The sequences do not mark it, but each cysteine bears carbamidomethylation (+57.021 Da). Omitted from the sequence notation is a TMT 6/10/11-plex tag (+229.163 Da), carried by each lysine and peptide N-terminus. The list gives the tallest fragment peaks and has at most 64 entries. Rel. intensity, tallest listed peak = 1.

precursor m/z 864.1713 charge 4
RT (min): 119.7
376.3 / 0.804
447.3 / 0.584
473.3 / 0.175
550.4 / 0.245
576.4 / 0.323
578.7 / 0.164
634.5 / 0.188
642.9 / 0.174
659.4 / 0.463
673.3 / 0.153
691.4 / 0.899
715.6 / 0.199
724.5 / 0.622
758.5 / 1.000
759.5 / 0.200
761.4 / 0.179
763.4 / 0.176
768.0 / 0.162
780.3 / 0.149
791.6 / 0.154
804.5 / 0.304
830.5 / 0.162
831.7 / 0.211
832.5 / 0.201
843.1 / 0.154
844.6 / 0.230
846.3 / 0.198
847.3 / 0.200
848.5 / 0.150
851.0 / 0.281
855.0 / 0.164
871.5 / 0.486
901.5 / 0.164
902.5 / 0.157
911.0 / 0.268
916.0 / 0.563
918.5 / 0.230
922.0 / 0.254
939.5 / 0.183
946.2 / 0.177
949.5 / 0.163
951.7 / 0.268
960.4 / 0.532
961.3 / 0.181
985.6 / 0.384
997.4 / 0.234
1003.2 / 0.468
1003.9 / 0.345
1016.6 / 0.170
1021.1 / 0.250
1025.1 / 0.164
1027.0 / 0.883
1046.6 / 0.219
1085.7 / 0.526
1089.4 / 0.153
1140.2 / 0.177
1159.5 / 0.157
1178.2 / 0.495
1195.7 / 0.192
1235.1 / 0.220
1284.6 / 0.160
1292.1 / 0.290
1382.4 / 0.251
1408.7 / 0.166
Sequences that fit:
- TAAWVLNNGQYEEDVEETEQNLDEAK (prob. 99%)
Precursor error: -1.9 ppm | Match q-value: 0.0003 | Protein match: Ras GTPase-activating protein nGAP (RASAL2, Q9UJF2) | Position in protein: 959-984 | Protein's organism: Homo sapiens | Order not shown by the fragments: T1-A3, G9-Q10, E13-D14
Peaks accounted for:
* 376.3 = y1
* 447.3 = y2
* 576.4 = y3
* 691.4 = y4
* 804.5 = y5
* 918.5 = y6
* 1046.6 = y7
* 768.0 = y11²⁺
* 939.5 = y14²⁺
* 1003.9 = y15²⁺
* 1085.7 = y16²⁺
* 1178.2 = y18²⁺
* 1235.1 = y19²⁺
* 1292.1 = y20²⁺
* 473.3 = b3
* 659.4 = b4
* 758.5 = b5
* 871.5 = b6
* 985.6 = b7
* 1284.6 = b10
* 724.5 = b11²⁺
* 911.0 = b14²⁺
* 960.4 = b15²⁺
* 1025.1 = b16²⁺
* 1089.4 = b17²⁺
* 1140.2 = b18²⁺
* 1382.4 = b22²⁺
* 901.5 = y6-NH3
* 844.6 = b13-H2O²⁺
* 951.7 = b15-H2O²⁺
* 1195.7 = b19-H2O²⁺
* 759.5 = b5+i

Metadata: Source organism: Homo sapiens. Sample conditions: fraction: 18. Enzyme used for proteolysis: trypsin. Instrument: Orbitrap Fusion Lumos, CID. Fragment masses are of low resolution, good to about 0.5 m/z.